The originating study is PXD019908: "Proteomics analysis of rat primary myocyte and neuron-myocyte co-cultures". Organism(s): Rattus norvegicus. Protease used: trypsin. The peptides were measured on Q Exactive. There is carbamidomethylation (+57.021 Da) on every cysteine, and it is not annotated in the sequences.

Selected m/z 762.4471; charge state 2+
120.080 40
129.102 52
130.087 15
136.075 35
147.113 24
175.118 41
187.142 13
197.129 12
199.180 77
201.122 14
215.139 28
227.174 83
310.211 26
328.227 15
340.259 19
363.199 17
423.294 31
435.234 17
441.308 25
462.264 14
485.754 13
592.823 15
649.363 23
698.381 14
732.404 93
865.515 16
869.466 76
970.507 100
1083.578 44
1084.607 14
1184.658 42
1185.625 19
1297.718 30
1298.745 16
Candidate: LILTLTHGNVVSTR
Confidence: very strong, 99%
Mods: none | Formula: C67H118N20O20 | Calculated mass: 1522.8831 Da | Precursor error: -2.3 ppm | Matched intensity: 73% | Bonds covered: 9 of 13 | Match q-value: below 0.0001 | Species: Rattus norvegicus
Fragment annotation:
ion	m/z
y1	175.118
int(LT-CO)	187.142
int(LT-H2O)	197.129
a2	199.180
int(LT)	215.139
b2	227.174
b3	340.259
y3	363.199
b4-H2O	423.294
y8++	435.234
b4	441.308
y4	462.264
y9++	485.754
y11++	592.823
y12++	649.363
y7	732.404
y8	869.466
y9	970.507
y10	1083.578
y11	1184.658
y12	1297.718